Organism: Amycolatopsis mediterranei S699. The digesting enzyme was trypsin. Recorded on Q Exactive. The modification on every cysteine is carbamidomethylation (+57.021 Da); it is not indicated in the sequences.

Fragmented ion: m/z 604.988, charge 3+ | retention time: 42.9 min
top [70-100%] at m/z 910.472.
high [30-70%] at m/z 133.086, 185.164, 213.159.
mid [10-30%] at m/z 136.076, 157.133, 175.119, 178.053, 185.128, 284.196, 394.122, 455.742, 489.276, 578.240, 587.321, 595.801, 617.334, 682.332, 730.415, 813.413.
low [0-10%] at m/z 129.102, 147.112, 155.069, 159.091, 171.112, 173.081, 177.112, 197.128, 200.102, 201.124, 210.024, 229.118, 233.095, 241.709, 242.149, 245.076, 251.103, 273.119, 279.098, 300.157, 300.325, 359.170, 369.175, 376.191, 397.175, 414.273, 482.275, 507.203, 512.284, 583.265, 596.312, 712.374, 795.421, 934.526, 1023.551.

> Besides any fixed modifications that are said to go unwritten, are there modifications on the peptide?
No, none to report.

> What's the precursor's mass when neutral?
Mass (neutral) 1811.942 Da, computed as (m/z − 1.00728) × 3.

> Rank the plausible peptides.
VLALDYDIPTTEHVAR (0.99)

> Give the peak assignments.
y1	175.119
y4	482.275
y6	712.374
y7	813.413
y8	910.472
y8²⁺	455.742
y9	1023.551
y9²⁺	512.284
b2	213.159
b3	284.196
y7-H2O	795.421
a2	185.164
int. LA-CO	157.133
int. VA	171.112
int. LA	185.128
int. LD-CO	201.124
int. LD	229.118
int. DY-CO	251.103
int. DY	279.098
int. ALD	300.157
int. DYD	394.122
immonium Y	136.076

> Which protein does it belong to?
Methyltransferase (RAM_08385, A0A9R0NT74), residues 69 to 84.

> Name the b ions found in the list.
b2 and b3.

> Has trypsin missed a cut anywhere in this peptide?
Missed sites: 0.